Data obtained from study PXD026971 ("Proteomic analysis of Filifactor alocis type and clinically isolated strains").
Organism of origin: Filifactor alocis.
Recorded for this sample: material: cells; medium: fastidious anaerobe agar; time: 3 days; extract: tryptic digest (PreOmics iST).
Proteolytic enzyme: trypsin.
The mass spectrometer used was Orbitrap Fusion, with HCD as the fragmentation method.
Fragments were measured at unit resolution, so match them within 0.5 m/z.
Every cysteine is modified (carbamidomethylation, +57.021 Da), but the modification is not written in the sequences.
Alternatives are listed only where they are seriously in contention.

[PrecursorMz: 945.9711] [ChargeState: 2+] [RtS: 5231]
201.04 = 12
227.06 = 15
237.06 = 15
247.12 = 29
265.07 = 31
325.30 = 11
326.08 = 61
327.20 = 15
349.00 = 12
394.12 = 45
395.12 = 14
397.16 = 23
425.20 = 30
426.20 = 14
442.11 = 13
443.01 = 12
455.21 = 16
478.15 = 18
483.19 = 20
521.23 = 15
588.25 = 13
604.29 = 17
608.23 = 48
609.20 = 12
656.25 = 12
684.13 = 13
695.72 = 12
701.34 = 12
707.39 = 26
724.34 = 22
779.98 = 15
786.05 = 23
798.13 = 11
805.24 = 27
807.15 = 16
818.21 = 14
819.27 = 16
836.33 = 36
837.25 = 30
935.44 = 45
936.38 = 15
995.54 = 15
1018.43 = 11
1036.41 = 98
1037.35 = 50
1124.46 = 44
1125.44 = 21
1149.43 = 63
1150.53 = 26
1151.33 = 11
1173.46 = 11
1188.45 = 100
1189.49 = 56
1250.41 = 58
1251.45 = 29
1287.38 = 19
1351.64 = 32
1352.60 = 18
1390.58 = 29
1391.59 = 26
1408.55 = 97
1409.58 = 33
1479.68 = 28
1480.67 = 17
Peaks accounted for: 1188.45 y11; 1189.49 y11 iso1; 478.15 y4; 604.29 b5; 807.15 y15²⁺
ID: MFPEVVPQVSDALSPM(ox)K [90%]
Monoisotopic mass: 1889.9267 Da
Precursor error: +0.5 ppm
Cleavages seen: 4 of 16
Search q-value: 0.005
Protein: 4Fe-4S binding domain protein (HMPREF0389_01130, D6GSP3)
Protein positions: 309-325
Taxon: Filifactor alocis
Observed mass: 1889.928 Da